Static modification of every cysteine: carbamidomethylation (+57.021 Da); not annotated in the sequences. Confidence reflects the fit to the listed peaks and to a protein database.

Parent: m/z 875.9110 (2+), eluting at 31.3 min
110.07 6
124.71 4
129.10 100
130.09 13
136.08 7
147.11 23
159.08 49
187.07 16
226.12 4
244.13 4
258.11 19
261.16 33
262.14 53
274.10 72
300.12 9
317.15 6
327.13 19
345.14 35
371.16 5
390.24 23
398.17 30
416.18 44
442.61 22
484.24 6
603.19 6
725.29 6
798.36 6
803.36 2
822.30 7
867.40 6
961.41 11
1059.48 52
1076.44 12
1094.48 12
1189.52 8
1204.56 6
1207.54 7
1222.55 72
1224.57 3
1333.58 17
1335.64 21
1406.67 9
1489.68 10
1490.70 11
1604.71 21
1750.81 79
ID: SADAALYGSSSESLKDK + a sodium ion in place of a proton (+21.982 Da) (site open), highly likely, 90%
Neutral mass: 1749.807 Da
Interpreted peaks: 129.10 y1-H2O; 1750.81 parent; 274.10 b3; 1222.55 y11; 262.14 y2; 1059.48 y10; 159.08 b2; 416.18 b5; 345.14 b4; 398.17 b5-H2O; 147.11 y1; 390.24 y3; 1335.64 y12; 1604.71 b16; 258.11 internal-ADA; 327.13 b4-H2O; 187.07 internal-AD; 130.09 y1-NH3; 1489.68 b15; 1406.67 y13; 136.08 Y immonium; 867.40 parent-NH3²⁺; 317.15 a4; 1204.56 y11-H2O; 244.13 y2-H2O

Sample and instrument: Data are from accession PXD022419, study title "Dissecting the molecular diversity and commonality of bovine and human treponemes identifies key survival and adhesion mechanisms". Sample details: material: cell pellet. Cleavage enzyme: trypsin. The instrument was Q Exactive.